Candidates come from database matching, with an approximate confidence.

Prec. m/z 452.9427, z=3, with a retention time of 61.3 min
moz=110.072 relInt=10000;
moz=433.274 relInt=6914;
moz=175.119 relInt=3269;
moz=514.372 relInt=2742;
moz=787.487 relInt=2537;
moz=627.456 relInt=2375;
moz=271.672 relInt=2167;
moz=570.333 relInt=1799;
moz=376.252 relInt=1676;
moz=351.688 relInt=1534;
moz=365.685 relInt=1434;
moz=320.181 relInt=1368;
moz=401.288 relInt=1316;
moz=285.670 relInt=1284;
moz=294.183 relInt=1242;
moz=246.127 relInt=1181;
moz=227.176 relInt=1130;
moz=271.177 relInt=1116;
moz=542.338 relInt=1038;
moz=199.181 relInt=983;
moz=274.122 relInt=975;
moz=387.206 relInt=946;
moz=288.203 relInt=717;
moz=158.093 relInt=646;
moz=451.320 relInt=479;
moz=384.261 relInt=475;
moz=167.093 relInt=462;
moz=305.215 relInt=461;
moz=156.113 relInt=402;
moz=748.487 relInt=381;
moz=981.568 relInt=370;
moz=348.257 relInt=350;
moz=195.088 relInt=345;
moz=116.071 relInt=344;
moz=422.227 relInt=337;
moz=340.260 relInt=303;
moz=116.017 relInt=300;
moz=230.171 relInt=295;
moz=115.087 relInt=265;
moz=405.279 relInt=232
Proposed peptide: (+304.21)-AGHC(+57.02)LLLLR
ID confidence: 0.99
PTMs: a TMTpro tag on the N-terminus and carbamidomethylation on C4
Chemical formula: C54[13C]7H106N16[15N]2O14S
Theoretical neutral mass: 1355.8032 Da
Error: +2.2 ppm
Bonds covered: 8 of 8
Species: Homo sapiens
Precursor neutral mass: 1355.806 Da
Identified fragments: 110.072 (imm H), 158.093 (y1-NH3+), 167.093 (int GH-CO), 175.119 (y1+), 195.088 (int GH), 199.181 (int LL-CO), 227.176 (int LL), 246.127 (int C(+57.02)L-CO), 271.177 (y2-NH3+), 274.122 (int C(+57.02)L), 285.670 (b3++), 288.203 (y2+), 305.215 (intact tag), 340.260 (int LLL), 348.257 (a1+), 365.685 (b4++), 376.252 (b1+), 384.261 (y3-NH3+), 387.206 (int C(+57.02)LL), 401.288 (y3+), 405.279 (a2+), 422.227 (b5++), 433.274 (b2+), 514.372 (y4+), 542.338 (a3+), 570.333 (b3+), 627.456 (y5+), 787.487 (y6+), 981.568 (y8+)

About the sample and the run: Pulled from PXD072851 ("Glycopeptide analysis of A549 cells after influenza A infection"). Host proteins cross-linked to influenza A haemagglutinin were knocked down by siRNA in A549 cells, and the effect on the host proteome and on haemagglutinin glycosylation after infection was measured. Full proteome and glycopeptide-enriched samples were TMT-labelled, pooled and pre-fractionated before LC-MS/MS; these runs are full-proteome fractions of one TMT set. Peptides were generated by digestion with trypsin. The fragmentation method was HCD.